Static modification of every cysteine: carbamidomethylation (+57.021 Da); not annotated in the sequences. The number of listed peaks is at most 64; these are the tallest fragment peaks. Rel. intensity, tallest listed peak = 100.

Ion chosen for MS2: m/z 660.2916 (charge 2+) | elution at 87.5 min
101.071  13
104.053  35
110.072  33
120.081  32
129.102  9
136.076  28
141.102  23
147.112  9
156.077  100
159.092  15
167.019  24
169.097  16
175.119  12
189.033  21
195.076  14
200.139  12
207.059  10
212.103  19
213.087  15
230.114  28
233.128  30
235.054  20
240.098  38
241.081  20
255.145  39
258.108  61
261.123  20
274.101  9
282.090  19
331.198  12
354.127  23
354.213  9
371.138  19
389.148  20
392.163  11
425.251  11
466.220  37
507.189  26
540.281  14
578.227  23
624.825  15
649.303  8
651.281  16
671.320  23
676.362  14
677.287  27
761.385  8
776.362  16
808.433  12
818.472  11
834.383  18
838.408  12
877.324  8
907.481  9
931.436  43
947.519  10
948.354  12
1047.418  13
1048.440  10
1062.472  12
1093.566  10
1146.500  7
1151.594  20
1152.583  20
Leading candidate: QEMPYMDAVVH
Probability correct: 0.99
Mods: none
Formula: C57H86N14O18S2
Matched intensity: 60%
Cleavages seen: 9 of 10
Protein: Cytochrome P450 2E1 (CYP2E1, P05181)
Species: Homo sapiens
Observed mass: 1318.569 Da
Stretches of unproven order: Q1-E2
Fragment matches: 101.071 a1, 104.053 imm(M), 110.072 imm(H), 136.076 imm(Y), 156.077 y1, 230.114 a2, 233.128 internal PY-CO, 240.098 b2-H2O, 241.081 b2-NH3, 255.145 y2, 258.108 b2, 261.123 internal PY, 354.213 y3, 371.138 b3-H2O, 389.148 b3, 392.163 internal MPY, 425.251 y4, 466.220 y8 2+, 507.189 internal PYMD, 540.281 y5, 578.227 internal PYMDA, 651.281 prec-H2O 2+, 671.320 y6, 834.383 y7, 877.324 b7-H2O, 931.436 y8, 948.354 b8-H2O, 1047.418 b9-H2O, 1062.472 y9, 1146.500 b10-H2O

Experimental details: The sample originates from Homo sapiens. Recorded for this sample: method: Q Exactive, LC-MS/MS. Fragmentation = HCD.